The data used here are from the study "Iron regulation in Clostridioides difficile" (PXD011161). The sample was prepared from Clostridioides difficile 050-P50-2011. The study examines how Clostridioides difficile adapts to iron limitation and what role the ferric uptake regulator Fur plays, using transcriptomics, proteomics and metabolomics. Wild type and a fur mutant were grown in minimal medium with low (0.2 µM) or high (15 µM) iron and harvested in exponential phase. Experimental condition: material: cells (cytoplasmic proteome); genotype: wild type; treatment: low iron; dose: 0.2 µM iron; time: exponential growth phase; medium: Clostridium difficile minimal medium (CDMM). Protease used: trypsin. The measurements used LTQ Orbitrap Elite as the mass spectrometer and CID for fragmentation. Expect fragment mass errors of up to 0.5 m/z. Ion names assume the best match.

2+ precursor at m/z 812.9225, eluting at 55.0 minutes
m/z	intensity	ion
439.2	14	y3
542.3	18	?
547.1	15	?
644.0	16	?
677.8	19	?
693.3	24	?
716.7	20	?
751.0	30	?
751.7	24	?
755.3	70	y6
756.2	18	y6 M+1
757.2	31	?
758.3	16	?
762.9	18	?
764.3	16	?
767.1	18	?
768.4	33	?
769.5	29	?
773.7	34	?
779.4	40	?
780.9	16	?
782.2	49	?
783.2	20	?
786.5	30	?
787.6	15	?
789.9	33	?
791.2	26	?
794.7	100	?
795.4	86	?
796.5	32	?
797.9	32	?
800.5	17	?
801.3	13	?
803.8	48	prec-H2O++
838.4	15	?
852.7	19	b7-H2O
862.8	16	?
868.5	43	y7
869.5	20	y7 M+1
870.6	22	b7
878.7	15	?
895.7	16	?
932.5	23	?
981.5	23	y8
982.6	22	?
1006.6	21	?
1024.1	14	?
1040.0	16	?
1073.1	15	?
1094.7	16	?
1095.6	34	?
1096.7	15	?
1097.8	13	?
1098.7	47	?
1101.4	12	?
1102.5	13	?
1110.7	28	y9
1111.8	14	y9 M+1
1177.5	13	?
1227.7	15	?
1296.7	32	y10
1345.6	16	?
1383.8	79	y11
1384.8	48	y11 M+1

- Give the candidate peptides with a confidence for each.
  IKSWELISNDTYR (confidence 99%)

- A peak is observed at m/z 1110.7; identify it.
  m/z 1110.7 is assigned as y9, that is, the last 9 residues (ELISNDTYR), charge 1+.

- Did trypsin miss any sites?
  1, namely after K2.

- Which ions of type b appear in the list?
  b7.